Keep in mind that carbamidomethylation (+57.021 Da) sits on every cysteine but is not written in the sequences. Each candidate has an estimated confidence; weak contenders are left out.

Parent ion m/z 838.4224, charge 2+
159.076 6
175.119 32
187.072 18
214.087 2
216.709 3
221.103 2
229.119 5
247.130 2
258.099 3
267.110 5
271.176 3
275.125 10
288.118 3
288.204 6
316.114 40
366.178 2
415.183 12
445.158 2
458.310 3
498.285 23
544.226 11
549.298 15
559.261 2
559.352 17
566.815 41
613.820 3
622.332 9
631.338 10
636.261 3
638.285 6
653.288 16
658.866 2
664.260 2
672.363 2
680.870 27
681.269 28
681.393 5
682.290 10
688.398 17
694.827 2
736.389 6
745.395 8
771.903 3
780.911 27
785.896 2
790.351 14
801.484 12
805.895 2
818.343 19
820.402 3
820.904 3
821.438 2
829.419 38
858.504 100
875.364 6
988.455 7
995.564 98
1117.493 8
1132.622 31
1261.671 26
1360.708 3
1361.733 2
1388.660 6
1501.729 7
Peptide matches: {"DAEVEHHGIETGIIR": "confident, 99%"}
Mods: none | Chemical formula: C71H114N22O25 | Explained intensity: 86% | Bond coverage: 14 of 14 | Source protein: Cytochrome bc1 complex cytochrome b subunit (qcrB, Q0RFJ4) | Observed mass: 1674.830 Da
Fragment annotation: y1 (175.119) | y2 (288.204) | y4 (458.310) | y5 (559.352) | y6 (688.398) | y7 (801.484) | y8 (858.504) | y9 (995.564) | y9²⁺ (498.285) | y10 (1132.622) | y10²⁺ (566.815) | y11 (1261.671) | y11²⁺ (631.338) | y12²⁺ (680.870) | y13²⁺ (745.395) | y14²⁺ (780.911) | b2 (187.072) | b3 (316.114) | b4 (415.183) | b5 (544.226) | b7 (818.343) | b8 (875.364) | b9 (988.455) | b10 (1117.493) | b12²⁺ (638.285) | b13²⁺ (694.827) | b14 (1501.729) | y2-NH3 (271.176) | y11-H2O²⁺ (622.332) | y12-NH3²⁺ (672.363) | y13-H2O²⁺ (736.389) | y14-H2O²⁺ (771.903) | a2 (159.076) | a3 (288.118) | a7 (790.351) | prec-H2O²⁺ (829.419) | internal EV (229.119) | internal HH-CO (247.130) | internal EH (267.110) | internal HH (275.125) | internal VEH (366.178)

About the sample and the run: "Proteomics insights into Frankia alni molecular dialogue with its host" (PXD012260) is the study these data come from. This sample is of Frankia alni ACN14a origin. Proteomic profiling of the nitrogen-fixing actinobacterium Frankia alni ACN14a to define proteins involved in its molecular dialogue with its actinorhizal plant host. Experimental condition: strain: ACN14a. Digest: trypsin. Run on Q Exactive.